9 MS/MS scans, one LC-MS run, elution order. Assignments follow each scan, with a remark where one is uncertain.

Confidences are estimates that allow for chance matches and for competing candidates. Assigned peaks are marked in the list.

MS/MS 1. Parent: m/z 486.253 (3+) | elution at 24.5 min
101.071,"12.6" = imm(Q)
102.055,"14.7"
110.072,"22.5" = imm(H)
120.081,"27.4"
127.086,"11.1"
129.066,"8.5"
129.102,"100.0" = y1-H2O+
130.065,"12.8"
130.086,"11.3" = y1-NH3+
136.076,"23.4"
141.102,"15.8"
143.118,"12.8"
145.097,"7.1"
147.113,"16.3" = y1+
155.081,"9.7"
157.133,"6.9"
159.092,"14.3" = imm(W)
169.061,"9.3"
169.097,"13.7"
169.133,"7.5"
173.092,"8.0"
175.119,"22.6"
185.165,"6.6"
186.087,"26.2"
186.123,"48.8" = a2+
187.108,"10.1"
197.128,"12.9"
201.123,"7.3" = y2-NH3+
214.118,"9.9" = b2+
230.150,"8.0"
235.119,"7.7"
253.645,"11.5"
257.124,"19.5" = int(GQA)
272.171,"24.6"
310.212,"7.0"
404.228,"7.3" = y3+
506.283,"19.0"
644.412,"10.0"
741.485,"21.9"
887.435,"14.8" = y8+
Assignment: NVGQAVSATSHWAK at M+1 - 70%

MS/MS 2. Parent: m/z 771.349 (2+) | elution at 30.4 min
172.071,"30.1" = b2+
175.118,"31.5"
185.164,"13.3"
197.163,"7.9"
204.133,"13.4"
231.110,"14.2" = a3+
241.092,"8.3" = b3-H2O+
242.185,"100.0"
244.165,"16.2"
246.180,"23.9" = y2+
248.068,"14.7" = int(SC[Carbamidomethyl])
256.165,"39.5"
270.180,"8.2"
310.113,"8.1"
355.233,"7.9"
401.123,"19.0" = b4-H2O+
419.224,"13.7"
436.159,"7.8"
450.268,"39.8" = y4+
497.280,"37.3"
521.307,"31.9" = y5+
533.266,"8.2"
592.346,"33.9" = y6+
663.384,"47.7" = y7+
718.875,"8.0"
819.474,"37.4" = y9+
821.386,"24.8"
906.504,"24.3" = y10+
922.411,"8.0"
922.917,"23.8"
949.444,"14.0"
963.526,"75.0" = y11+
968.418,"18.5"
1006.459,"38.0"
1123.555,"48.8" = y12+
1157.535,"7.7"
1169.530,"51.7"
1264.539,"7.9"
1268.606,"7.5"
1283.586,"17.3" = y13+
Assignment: [Carbamidomethyl]-GGSC[Carbamidomethyl]C[Carbamidomethyl]GSGVAAAGFVK - 70%

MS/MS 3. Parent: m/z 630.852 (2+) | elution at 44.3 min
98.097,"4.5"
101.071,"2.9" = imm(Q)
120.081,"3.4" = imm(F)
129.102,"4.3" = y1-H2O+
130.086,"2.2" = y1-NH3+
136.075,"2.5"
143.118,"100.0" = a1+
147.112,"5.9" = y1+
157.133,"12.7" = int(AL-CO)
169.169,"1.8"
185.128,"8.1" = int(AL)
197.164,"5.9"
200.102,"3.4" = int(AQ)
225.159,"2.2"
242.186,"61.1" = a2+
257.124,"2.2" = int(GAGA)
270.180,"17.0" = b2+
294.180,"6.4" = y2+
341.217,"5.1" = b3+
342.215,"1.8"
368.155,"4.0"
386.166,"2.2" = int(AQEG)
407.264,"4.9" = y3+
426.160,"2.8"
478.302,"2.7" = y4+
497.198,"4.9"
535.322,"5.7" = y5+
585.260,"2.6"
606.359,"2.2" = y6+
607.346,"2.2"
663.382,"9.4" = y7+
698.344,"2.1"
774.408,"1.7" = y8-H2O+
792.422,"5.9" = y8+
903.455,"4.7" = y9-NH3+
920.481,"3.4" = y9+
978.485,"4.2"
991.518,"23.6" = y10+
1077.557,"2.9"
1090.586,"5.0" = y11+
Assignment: [Carbamidomethyl]-IVAQEGAGALFK - 85%
Modifications: carbamidomethylation on the N-terminus; Calculated mass: 1259.6874 Da; Taxon: Phaeodactylum tricornutum

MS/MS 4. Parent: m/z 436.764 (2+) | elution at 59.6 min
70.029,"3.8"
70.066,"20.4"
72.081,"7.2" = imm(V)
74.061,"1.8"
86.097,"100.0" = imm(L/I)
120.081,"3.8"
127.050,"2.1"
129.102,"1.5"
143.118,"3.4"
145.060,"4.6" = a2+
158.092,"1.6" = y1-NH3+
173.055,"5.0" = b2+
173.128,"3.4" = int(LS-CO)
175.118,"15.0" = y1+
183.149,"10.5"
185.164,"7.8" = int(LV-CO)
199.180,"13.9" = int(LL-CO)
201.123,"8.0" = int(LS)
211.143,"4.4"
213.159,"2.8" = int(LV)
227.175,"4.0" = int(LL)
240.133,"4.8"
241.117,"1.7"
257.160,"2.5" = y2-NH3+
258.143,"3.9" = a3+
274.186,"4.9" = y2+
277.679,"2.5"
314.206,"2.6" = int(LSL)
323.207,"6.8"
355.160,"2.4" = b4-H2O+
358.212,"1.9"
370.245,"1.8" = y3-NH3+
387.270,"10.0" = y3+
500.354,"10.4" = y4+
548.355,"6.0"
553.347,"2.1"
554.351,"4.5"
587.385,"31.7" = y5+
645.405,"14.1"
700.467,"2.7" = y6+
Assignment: N[Deamidated]GLSLLVR - 98%
Modifications: deamidation on N1; Calculated mass: 871.5127 Da; Taxon: Phaeodactylum tricornutum

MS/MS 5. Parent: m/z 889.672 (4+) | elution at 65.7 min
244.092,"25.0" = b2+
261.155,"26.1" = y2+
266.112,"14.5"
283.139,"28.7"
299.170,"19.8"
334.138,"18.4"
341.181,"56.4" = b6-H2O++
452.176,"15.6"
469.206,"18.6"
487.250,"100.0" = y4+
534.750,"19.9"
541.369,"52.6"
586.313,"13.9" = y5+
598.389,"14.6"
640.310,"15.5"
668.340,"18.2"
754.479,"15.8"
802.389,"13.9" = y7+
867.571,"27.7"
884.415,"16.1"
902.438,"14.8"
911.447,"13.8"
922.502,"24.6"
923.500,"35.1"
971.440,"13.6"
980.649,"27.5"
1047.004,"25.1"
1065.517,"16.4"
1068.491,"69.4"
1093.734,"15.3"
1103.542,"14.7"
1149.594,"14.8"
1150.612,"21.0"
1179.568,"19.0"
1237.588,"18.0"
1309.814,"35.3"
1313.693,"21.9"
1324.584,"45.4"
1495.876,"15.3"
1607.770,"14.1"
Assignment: ENIDVKNQAEALC[Carbamidomethyl]FEAEKEVSSFNDTVPENK at M+1 - 60%

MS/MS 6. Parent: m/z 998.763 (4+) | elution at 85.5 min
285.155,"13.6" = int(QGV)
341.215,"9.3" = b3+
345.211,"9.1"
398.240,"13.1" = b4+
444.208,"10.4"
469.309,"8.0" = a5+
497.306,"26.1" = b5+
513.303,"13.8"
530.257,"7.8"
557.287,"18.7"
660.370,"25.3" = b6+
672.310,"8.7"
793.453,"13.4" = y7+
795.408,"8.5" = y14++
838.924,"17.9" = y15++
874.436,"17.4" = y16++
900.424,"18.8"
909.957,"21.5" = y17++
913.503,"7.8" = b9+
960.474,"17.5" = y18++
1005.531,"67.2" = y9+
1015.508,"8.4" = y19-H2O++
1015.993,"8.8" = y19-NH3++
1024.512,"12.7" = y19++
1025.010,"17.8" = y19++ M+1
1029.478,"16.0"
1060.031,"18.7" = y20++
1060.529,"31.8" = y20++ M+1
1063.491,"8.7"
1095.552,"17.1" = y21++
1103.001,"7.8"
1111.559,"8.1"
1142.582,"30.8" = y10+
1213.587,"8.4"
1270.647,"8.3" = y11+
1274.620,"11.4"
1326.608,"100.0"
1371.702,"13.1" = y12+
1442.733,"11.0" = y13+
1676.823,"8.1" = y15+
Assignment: VIQGVYPGVTTSELDELAAQTAASFATQHPDYSILAAR at M+1 - 99%
Modifications: none; Calculated mass: 3990.0011 Da; Taxon: Phaeodactylum tricornutum

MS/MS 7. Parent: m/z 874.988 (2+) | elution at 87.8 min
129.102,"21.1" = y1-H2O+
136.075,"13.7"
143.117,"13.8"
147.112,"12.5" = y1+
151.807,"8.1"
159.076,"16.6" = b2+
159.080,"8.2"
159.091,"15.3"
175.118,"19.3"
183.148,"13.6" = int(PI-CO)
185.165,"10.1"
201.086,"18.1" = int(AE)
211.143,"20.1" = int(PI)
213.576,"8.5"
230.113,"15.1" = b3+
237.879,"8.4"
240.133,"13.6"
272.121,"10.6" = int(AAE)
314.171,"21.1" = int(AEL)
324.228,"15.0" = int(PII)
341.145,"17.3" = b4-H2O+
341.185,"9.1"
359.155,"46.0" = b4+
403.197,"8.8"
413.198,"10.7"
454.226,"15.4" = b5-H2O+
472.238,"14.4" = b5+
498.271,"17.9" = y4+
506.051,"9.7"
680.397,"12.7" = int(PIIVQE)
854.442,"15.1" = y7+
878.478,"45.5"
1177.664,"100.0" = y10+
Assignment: SAAELVPIIVQEFGFK at M+1 - 99%
Modifications: none; Calculated mass: 1746.9556 Da; Taxon: Phaeodactylum tricornutum

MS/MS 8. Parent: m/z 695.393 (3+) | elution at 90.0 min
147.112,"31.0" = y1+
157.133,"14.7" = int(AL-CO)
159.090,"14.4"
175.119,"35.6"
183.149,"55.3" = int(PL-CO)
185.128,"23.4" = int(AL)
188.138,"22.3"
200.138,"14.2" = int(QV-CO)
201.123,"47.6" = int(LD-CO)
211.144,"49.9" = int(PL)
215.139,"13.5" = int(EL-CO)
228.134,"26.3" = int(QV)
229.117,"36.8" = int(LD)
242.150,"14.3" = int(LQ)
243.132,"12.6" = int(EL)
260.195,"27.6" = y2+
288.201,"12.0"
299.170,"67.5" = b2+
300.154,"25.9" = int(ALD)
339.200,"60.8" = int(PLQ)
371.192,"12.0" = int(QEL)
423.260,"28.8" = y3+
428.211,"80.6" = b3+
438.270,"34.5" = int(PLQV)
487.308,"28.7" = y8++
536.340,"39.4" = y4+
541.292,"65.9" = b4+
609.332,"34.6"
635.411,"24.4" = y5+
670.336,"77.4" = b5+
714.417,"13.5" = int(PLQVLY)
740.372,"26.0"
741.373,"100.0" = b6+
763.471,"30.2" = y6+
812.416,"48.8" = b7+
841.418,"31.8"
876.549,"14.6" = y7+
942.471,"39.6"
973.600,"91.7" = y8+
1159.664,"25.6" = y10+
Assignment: [Carbamidomethyl]-LQELEAALDAPLQVLYLK - 75%

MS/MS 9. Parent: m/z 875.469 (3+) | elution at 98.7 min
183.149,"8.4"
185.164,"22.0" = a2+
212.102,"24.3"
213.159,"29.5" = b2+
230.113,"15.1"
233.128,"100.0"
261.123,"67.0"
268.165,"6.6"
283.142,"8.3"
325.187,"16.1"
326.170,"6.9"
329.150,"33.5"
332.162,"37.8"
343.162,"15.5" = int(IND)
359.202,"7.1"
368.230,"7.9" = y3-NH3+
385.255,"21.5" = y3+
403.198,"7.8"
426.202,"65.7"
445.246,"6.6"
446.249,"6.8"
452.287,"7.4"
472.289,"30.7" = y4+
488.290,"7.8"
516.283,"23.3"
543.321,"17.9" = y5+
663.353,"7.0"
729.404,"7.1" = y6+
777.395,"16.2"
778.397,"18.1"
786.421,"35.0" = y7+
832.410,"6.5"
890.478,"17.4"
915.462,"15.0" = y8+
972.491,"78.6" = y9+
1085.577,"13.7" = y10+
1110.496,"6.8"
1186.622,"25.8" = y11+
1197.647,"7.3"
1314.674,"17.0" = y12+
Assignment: VLINDIDLNWLQTIGEGWASPLR at M+1 - 98%
Modifications: none; Calculated mass: 2622.3806 Da; Taxon: Phaeodactylum tricornutum

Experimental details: Species of origin: Phaeodactylum tricornutum. Experimental condition: material: cells. The digestion used trypsin. Instrument | Q Exactive Plus.